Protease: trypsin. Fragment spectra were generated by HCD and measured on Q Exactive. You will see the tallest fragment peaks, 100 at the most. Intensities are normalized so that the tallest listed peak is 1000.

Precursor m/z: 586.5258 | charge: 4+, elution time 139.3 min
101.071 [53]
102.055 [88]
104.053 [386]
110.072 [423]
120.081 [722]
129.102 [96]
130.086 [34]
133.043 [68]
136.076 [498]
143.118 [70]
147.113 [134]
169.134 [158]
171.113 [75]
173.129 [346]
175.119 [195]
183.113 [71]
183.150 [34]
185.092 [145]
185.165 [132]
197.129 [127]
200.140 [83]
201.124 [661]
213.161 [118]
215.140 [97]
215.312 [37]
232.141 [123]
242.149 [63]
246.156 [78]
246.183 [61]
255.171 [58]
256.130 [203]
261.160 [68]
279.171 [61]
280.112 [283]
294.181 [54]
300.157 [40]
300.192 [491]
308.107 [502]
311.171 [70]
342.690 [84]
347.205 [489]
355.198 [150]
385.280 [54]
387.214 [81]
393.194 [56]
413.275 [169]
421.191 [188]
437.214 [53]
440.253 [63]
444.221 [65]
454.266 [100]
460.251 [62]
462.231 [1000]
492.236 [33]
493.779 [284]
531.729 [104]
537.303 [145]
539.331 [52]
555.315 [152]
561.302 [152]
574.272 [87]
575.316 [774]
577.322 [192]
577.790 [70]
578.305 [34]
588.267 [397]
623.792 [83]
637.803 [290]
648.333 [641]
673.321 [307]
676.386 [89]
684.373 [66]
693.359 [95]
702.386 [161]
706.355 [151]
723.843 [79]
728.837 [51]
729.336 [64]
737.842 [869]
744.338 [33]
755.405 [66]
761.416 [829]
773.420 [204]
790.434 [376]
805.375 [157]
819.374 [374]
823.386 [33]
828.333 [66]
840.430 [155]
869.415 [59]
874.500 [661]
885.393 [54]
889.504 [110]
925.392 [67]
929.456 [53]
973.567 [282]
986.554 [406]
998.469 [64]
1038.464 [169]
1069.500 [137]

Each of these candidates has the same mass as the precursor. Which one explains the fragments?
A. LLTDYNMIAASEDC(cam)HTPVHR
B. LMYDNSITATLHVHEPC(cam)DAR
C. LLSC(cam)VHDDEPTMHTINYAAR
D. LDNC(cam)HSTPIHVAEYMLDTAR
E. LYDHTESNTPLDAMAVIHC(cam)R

D. Compare the matched b and y ions: 1 for A, 2 for B, 3 for C, 18 for D and 5 for E.

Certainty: 99%
Peak annotations: {"175.119": "y1+", "246.156": "y2+", "347.205": "y3+", "462.231": "y4+", "575.316": "y5+", "706.355": "y6+", "869.415": "y7+", "998.469": "y8+", "1069.500": "y9+", "828.333": "b7+", "925.392": "b8+", "1038.464": "b9+", "588.267": "b10++", "637.803": "b11++", "673.321": "b12++", "737.842": "b13++", "492.236": "b13+++", "819.374": "b14++", "444.221": "y4-H2O+", "728.837": "b13-H2O++", "729.336": "b13-NH3++", "201.124": "a2+", "300.157": "internal VAE", "437.214": "internal HVAE", "102.055": "Imm-E", "104.053": "Imm-M", "110.072": "Imm-H", "133.043": "Imm-C(cam)", "136.076": "Imm-Y"}